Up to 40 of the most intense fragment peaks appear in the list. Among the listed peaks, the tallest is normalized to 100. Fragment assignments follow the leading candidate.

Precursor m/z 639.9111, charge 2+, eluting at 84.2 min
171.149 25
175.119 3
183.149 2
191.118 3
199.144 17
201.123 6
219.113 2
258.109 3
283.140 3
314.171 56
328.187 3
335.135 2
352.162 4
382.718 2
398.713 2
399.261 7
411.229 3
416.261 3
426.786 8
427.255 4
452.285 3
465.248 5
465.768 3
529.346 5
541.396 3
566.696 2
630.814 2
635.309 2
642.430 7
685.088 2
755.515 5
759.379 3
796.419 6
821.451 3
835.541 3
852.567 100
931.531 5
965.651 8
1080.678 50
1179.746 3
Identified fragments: {"852.567": "y7", "314.171": "b3", "1080.678": "y9", "171.149": "a2", "199.144": "b2", "965.651": "y8", "426.786": "y7(2+)", "399.261": "a4", "642.430": "y5", "529.346": "y4", "755.515": "y6", "427.255": "b4", "416.261": "y3", "835.541": "y7-NH3", "328.187": "internal VDL", "1179.746": "y10", "175.119": "y1"}
Proposed sequence: VVDLPLLLQLR
Est. probability: 99%
Modified residues: none | Mass error: +0.4 ppm | Share of listed intensity explained: 81% | Cleavages seen: 9 of 10 | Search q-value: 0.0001 | From protein: PIK3R4 kinase-related protein (Incomplete catalytic triad) (TGME49_310190, S8GCT6) | Residues: 328-338

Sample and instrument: This one is from Toxoplasma gondii ME49. Conditions of this sample: extract: streptavidin enrichment of biotinylated proteins, in-gel tryptic digest. Proteins were digested with trypsin.